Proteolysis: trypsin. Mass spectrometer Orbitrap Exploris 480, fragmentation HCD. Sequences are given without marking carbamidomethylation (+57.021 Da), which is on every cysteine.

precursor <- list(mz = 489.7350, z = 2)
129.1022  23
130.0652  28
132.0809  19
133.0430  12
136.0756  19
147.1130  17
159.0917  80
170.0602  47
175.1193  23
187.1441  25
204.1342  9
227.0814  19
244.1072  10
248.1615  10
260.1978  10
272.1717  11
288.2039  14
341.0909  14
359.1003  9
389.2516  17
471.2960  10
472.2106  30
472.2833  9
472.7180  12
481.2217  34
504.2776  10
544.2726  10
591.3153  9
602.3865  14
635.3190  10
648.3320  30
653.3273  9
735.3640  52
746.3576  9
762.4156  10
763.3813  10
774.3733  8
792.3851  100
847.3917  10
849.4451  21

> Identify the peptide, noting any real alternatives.
WGSGSDTLR
Estimated confidence: 99%

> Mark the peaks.
W immonium 159.0917
y1+ 175.1193
b2+ 244.1072
y2+ 288.2039
y3+ 389.2516
prec-NH3++ 481.2217
y4+ 504.2776
y5+ 591.3153
y6+ 648.3320
y7+ 735.3640
y8-H2O+ 774.3733
y8+ 792.3851

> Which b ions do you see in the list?
b2.

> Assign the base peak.
m/z 792.3851 is y8+: the last 8 residues (GSGSDTLR), charge 1+.

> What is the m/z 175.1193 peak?
Identity of m/z 175.1193: y1+ - the last residue (R), charge 1+.

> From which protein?
Sarcoplasmic/endoplasmic reticulum calcium ATPase 2 (Atp2a2, O55143), residues 551 to 559 (shared; other genes: 1).